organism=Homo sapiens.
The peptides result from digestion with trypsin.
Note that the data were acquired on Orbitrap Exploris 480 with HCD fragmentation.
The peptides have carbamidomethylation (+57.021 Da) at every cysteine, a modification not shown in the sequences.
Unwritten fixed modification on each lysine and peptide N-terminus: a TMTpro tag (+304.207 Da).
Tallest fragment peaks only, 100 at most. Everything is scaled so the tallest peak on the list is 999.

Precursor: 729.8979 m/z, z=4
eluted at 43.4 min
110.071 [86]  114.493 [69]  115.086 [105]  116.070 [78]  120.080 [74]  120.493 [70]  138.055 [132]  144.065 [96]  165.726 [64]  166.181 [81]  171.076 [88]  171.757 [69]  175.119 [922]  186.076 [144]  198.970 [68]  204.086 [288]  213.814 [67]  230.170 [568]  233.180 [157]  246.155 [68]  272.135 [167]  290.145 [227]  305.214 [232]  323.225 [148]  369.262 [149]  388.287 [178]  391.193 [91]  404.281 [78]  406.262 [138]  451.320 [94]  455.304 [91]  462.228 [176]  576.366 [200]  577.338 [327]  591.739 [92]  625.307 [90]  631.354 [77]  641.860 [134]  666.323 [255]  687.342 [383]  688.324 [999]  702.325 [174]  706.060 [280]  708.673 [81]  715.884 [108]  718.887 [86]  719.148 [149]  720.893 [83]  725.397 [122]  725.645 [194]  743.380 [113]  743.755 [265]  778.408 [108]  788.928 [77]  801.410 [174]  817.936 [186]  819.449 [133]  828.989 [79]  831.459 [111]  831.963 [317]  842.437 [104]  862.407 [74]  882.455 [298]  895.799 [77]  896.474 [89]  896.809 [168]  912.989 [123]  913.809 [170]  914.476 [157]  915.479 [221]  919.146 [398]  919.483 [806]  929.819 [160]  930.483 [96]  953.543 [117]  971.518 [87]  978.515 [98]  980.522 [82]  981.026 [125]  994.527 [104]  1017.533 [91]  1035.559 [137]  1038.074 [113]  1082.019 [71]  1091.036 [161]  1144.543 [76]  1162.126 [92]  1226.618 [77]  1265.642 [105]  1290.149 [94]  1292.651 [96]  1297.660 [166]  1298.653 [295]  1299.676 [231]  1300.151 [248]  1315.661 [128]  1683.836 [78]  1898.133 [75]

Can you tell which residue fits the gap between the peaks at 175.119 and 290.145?
The gap amounts to 115.026; the matching residue is asparagine (N) with deamidation at residue mass 115.027.

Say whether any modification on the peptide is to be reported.
Yes, modified as follows: deamidation on N17.

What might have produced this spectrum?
{"KATEDEGSEQKIPEATN[Deamidated]R": "98%"}

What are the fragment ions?
175.12 (y1 +R), 290.15 (y2 +N[Deamidated]), 391.19 (y3 +T), 462.23 (y4 +A), 688.32 (y6 +PE), 801.41 (y7 +I), 817.94 (y12++), 882.46 (y13++ +E), 369.26 (b1++ +K), 455.30 (b3++ +AT), 577.34 (b5++ +ED), 641.86 (b6++ +E), 778.41 (b9++ +GSE), 842.44 (b10++ +Q), 706.06 (b11+++ +K), 743.76 (b12+++ +I), 272.14 (y2-H2O), 1082.02 (y17-NH3++), 725.40 (p-H2O++++), 725.65 (p-NH3++++), 305.21 (tag ion)

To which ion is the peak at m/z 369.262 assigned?
For m/z 369.262, the assignment is b1++: the first residue (K), charge 2+.

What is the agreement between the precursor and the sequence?
The calculated m/z comes out at 729.8987, for an error of -1.1 ppm.